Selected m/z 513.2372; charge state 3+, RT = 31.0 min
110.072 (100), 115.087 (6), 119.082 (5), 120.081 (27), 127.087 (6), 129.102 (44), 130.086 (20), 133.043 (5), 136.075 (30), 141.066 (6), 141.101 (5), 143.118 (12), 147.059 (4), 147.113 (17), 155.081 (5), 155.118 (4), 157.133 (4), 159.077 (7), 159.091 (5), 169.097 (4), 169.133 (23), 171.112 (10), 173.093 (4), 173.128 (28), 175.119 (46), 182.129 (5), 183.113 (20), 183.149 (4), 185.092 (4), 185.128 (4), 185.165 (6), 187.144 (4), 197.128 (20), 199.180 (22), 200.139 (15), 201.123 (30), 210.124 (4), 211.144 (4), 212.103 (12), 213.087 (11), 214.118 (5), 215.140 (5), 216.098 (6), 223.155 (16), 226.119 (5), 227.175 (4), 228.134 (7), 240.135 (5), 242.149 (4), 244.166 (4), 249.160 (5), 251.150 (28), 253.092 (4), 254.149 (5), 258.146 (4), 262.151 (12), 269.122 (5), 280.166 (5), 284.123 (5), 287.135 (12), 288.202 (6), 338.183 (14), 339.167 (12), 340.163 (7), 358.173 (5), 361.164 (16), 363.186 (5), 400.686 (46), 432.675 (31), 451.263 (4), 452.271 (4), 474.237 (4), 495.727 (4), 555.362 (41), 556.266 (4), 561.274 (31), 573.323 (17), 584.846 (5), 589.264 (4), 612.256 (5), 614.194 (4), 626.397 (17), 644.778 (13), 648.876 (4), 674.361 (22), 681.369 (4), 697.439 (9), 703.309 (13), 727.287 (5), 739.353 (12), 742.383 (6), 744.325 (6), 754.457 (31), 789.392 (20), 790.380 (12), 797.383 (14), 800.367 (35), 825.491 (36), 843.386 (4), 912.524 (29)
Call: HLSNC(cam)HDIWAER (99%)
Calculated monoisotopic mass: 1536.6892 Da | Precursor error: +0.4 ppm | Backbone bonds with an ion: 7 of 11 | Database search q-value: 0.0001 | Taxon: Toxoplasma gondii | Measured neutral mass: 1536.690 Da | Order not shown by the fragments: H1-L2, N4-C5, W9-E11
Peak annotations: imm H 110.07, imm C(cam) 133.04, imm W 159.09, y1 175.12, a2 223.16, b2 251.15, y2-NH3 287.14, b3 338.18, y3-NH3 358.17, b7++ 432.68, y4 561.27, b5 612.26, y5 674.36, y6 789.39

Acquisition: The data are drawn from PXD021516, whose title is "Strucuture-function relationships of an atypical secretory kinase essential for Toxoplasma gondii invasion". The biological material was derived from Toxoplasma gondii GT1. Toxoplasma gondii tachyzoites with the rhoptry kinase RON13 knocked down were compared with parental parasites. RON4 was immunoprecipitated and analysed by mass spectrometry to study the RON complex. The study aims to show how RON13 affects phosphorylation and invasion. Peptides were produced with trypsin as the protease. The mass spectrometer used for acquisition was Q Exactive Plus.